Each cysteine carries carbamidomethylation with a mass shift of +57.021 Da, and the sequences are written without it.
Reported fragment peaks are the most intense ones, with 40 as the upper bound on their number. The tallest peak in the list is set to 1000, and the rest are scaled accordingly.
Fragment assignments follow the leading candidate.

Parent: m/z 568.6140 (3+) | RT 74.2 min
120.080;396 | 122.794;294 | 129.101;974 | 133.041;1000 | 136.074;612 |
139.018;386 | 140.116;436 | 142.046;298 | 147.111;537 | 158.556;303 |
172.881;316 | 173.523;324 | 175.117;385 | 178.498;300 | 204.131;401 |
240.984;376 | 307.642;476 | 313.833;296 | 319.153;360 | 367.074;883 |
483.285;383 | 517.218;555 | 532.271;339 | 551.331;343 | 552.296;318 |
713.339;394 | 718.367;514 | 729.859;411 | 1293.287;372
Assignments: 147.111 is y1, 204.131 is y2, 319.153 is y3, 532.271 is y5, 718.367 is y7, 517.218 is b5, 307.642 is b6²⁺, 713.339 is b7, 129.101 is y1-H2O, 133.041 is imm. C(cam)
Ranked matches:
1. DKGSEPVCLSVNVDGK: 0.90
Mods: only the fixed ones

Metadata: Proteolysis was carried out with trypsin. MS/MS on Orbitrap Exploris 480, fragmentation by HCD.